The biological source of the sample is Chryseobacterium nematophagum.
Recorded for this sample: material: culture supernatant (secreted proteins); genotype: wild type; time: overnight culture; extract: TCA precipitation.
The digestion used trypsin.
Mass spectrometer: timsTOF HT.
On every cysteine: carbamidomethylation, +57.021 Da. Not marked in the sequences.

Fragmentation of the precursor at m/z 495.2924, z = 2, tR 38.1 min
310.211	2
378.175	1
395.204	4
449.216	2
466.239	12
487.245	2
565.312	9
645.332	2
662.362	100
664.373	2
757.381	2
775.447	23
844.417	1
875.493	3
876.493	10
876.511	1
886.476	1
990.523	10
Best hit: LTLPVAGYR
Assignment confidence: 0.99
Molecular formula: C46H76N12O12; Intensity explained: 88%; Bond coverage: 6 of 8; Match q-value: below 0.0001; From protein: Fibrobacter succinogenes major paralogous domain-containing protein (D1632_14015, A0A3M7LAZ6); Location: 564-572; Neutral mass: 988.570 Da
Marked peaks:
  395.204 y3
  466.239 y4
  565.312 y5
  662.362 y6
  775.447 y7
  876.493 y8
  378.175 y3-NH3
  449.216 y4-NH3
  645.332 y6-NH3
  310.211 b3-H2O